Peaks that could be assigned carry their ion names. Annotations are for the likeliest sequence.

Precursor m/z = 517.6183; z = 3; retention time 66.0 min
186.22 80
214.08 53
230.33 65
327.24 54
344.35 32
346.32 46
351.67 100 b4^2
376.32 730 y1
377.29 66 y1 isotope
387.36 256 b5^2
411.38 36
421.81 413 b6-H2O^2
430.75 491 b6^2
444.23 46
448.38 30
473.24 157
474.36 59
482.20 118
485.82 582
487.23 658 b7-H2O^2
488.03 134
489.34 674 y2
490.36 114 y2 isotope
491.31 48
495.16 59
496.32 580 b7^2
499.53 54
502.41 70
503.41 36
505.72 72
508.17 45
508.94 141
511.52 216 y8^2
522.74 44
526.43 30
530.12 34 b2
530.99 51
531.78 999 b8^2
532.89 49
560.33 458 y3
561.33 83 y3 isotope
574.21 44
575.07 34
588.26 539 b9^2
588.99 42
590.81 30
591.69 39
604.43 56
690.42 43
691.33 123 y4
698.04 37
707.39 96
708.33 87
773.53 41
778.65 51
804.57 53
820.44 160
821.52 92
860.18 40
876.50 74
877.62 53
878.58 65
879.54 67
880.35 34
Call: (+229.16)-YHGDASMALK(+229.16) (confident, 99%)
Elemental formula: C63[13C]8H113N15[15N]2O19S
Calculated monoisotopic mass: 1549.8328 Da
Error: +0.1 ppm
Share of listed intensity explained: 66%
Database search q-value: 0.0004
Taxon: Paratrimastix pyriformis
Residues whose order the peaks leave open: Y1-H2, G3-D4

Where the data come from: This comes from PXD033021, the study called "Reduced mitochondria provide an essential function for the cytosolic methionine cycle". The sample material stems from Paratrimastix pyriformis. Sample conditions: material: cells; tmt channels: differential centrifugation subcellular fractions (LOPIT). Enzyme used for proteolysis: trypsin. The instrument was Orbitrap Fusion, and the fragmentation method was CID. Expect fragment mass errors of up to 0.5 m/z.